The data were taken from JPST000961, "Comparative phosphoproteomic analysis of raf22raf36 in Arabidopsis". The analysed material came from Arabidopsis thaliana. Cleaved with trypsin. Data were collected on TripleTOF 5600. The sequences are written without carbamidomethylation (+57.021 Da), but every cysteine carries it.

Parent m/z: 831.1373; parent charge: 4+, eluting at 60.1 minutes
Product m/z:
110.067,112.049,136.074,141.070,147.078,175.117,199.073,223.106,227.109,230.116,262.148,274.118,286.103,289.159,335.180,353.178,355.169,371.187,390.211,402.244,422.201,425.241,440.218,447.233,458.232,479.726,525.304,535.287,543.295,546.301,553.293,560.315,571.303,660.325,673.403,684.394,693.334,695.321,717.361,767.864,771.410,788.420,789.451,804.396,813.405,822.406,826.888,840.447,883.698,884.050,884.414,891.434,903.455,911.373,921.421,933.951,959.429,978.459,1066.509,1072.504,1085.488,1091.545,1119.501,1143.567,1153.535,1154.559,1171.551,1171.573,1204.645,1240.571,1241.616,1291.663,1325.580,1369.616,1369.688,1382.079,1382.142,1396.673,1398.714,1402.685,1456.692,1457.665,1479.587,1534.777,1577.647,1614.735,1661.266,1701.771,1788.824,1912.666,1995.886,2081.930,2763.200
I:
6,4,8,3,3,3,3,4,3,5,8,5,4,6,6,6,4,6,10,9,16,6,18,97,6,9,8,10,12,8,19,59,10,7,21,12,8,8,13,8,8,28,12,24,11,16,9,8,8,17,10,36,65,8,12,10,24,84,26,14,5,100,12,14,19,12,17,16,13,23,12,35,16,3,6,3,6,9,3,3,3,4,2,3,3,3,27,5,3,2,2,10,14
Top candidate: RPEYFQHNVPQHSSSASESSYDDLLGQSR
P(correct): 99%
Precursor error: +3.6 ppm | Matched intensity: 43% | Residues the ladder does not order: R1-F5, Q6-H7, P10-Q11, H12-S13, S15-S17
Peak identities: 447.233 (y4), 903.455 (y8), 560.315 (y5), 788.420 (y7), 1661.266 (parent++), 1066.509 (y9), 1240.571 (y11), 673.403 (y6), 1153.535 (y10), 1171.573 (b9), 1143.567 (a9), 1072.504 (b8), 1119.501 (b20-H2O++), 921.421 (b24+++), 543.295 (y5-NH3), 1154.559 (b9-NH3), 390.211 (y3), 2081.930 (b18), 479.726 (b7++), 1396.673 (b11), 826.888 (parent-NH3++++), 693.334 (b5), 136.074 (imm. Y), 262.148 (y2), 771.410 (y7-NH3), 883.698 (b23+++), 1701.771 (y16), 1457.665 (b26-H2O++), 1614.735 (y15), 1369.616 (y12), 175.117 (y1)